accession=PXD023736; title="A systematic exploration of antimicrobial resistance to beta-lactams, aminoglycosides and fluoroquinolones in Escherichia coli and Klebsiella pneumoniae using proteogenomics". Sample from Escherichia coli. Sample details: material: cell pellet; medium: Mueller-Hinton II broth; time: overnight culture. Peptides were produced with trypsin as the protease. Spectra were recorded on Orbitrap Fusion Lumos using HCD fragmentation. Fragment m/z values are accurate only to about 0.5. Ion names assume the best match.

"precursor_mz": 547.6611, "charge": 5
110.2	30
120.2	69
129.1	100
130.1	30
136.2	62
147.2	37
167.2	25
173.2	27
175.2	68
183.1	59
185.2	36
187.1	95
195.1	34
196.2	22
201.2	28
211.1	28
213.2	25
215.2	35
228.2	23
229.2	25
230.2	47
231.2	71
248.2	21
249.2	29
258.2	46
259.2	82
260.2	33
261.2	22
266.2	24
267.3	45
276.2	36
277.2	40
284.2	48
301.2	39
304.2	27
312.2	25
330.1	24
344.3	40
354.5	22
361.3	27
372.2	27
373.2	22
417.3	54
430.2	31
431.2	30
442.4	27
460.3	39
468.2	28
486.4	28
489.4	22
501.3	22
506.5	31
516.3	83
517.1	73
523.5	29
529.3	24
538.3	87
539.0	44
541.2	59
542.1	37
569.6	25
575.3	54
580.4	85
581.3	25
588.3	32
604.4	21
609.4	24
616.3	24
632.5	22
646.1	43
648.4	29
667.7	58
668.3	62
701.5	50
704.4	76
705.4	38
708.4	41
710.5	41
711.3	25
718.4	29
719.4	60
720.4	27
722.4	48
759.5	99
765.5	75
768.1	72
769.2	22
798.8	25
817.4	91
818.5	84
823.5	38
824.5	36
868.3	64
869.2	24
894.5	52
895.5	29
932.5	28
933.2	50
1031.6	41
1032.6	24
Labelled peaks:
175.2,y1+ +R
304.2,y2+ +E
417.3,y3+ +I
580.4,y4+ +Y
708.4,y5+ +K
823.5,y6+ +D
894.5,y7+ +A
1031.6,y8+ +H
710.5,y11++ +EMK
768.1,y12++ +D
868.3,y14++ +SI
932.5,y15++ +E
228.2,b2+ +LN
442.4,b4+ +DV
211.1,b2-NH3+
110.2,imm. H
136.2,imm. Y
581.3,y4+ isotope
895.5,y7+ isotope
1032.6,y8+ isotope
Proposed sequence: LNDVEYHESIDEMKHADKYIER (firm)
Molecular formula: C118H180N32O41S
Intensity explained: 20%
Backbone bonds with an ion: 14 of 21
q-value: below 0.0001
Source protein: Bacterioferritin (Z4695, A0A9Q6Z9Z5)
Taxon: Escherichia coli
Measured neutral mass: 2733.269 Da
Stretches of unproven order: L1-N2, D3-V4, E5-H7, S9-I10, E12-K14